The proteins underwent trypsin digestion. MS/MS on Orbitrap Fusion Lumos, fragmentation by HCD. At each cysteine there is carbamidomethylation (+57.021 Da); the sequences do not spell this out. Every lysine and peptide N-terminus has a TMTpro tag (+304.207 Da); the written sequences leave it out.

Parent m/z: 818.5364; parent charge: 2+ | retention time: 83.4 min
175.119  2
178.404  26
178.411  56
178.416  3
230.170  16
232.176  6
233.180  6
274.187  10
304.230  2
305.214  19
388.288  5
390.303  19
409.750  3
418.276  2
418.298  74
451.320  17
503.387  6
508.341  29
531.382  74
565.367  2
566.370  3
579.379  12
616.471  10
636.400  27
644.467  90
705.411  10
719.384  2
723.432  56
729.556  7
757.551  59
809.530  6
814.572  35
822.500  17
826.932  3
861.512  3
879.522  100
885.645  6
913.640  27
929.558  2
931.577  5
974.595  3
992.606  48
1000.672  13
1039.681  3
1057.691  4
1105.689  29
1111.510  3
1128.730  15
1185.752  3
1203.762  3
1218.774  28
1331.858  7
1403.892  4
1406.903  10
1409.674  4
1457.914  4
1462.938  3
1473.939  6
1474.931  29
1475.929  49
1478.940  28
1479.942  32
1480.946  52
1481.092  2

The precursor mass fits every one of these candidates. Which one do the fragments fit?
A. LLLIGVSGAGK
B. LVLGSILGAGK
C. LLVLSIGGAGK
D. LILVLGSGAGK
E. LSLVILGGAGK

(A)

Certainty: firm, 99%
Ion assignments:
y1 451.32
y2 508.34
y3 579.38
y4 636.40
y5 723.43
y6 822.50
y7 879.52
y8 992.61
y9 1105.69
y10 1218.77
b1 418.30
b2 531.38
b3 644.47
b4 757.55
b5 814.57
b6 913.64
b7 1000.67
b8 1057.69
b9 1128.73
b10 1185.75
y7-H2O 861.51
y8-H2O 974.60
b8-H2O 1039.68
a1 390.30
a2 503.39
a3 616.47
a4 729.56
a6 885.65
p-H2O^2 809.53
intact tag 305.21